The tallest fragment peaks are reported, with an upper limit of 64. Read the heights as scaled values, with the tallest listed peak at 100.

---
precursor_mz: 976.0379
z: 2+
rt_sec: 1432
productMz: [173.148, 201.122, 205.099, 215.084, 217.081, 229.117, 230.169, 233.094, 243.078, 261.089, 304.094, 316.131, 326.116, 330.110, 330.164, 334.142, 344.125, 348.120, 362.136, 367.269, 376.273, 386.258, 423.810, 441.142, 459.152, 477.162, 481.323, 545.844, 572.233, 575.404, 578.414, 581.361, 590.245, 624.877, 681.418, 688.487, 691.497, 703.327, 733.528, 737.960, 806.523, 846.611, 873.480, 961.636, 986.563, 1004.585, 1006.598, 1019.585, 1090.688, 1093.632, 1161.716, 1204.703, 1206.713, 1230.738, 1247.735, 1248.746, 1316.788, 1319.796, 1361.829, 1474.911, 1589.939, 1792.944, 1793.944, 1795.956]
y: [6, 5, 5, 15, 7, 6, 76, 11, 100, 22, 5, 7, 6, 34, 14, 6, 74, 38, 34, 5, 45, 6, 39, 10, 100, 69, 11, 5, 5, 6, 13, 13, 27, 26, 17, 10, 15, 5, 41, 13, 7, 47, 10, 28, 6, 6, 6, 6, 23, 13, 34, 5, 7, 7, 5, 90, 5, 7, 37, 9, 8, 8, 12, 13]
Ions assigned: y1 +K[+229.1629] 376.27 | y2 +K[+229.1629] 733.53 | y3 +I 846.61 | y4 +D 961.64 | y5 +E 1090.69 | y6 +A 1161.72 | y6 2+ 581.36 | y7 +S 1248.75 | y7 2+ 624.88 | y8 +L 1361.83 | y8 2+ 681.42 | y9 +L 1474.91 | y9 2+ 737.96 | y10 +D 1589.94 | b2 +[+42.0106]-SM 261.09 | b3 +T 362.14 | b4 +D 477.16 | b5 +L 590.25 | b6 +L 703.33 | y7-H2O 1230.74 | b2-H2O 243.08 | b3-H2O 344.13 | b4-H2O 459.15 | b5-H2O 572.23 | a2 233.09 | a3 334.14 | internal-LS 201.12 | internal-TD 217.08 | internal-DL 229.12 | internal-MTD-H2O 330.11 | internal-TDL 330.16 | internal-MTD 348.12 | whole tag 230.17
Putative IDs:
- [+42.0106]-SMTDLLSAEDIK[+229.1629]K[+229.1629] (prob. 99%)
PTMs: acetylation on the N-terminus, a TMT 6/10/11-plex tag on K12 and a TMT 6/10/11-plex tag on K13
Formula: C79[13C]8H149N17[15N]2O28S
Theoretical neutral mass: 1950.0749 Da
Precursor error: -7.0 ppm
Share of listed intensity explained: 79%
Bonds covered: 11 of 12
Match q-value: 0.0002
Observed mass: 1950.061 Da
Residues the ladder does not order: S1-M2

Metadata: The sample was digested using trypsin. Fragmented using HCD.